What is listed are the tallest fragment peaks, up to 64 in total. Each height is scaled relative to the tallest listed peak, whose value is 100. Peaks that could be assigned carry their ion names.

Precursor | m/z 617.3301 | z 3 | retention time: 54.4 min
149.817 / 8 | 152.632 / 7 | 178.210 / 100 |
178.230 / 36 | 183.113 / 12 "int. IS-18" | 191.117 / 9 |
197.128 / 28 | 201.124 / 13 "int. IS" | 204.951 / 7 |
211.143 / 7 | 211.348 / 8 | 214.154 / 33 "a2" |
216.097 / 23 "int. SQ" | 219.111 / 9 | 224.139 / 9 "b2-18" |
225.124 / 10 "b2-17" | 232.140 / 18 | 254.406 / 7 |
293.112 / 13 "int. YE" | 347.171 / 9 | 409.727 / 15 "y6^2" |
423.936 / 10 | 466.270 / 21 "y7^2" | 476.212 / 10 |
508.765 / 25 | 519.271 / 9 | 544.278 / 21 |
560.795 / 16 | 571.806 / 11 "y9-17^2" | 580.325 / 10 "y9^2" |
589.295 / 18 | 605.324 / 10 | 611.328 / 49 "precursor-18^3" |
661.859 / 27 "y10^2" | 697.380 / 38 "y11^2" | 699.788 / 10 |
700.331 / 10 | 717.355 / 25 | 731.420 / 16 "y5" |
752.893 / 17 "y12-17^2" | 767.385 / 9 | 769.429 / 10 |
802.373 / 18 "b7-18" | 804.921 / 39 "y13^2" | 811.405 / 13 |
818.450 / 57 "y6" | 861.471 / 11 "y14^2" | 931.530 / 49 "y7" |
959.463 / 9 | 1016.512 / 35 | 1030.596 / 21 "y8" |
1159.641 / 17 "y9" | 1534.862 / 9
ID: QISQAYEVLSDAK(gg)KR (0.55) or QISQAYEVLSDAKK(gg)R (0.45)
Too few site-determining ions to place the modification firmly.
Organism: Homo sapiens
Observed mass: 1848.968 Da

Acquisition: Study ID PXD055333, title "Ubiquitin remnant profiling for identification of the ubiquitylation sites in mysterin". The sample derives from Homo sapiens. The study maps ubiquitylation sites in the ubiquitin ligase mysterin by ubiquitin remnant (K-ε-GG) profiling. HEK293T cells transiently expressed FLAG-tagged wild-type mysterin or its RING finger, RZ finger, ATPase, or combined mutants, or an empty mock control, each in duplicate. Digest: trypsin. Measured on Orbitrap Fusion Lumos (HCD).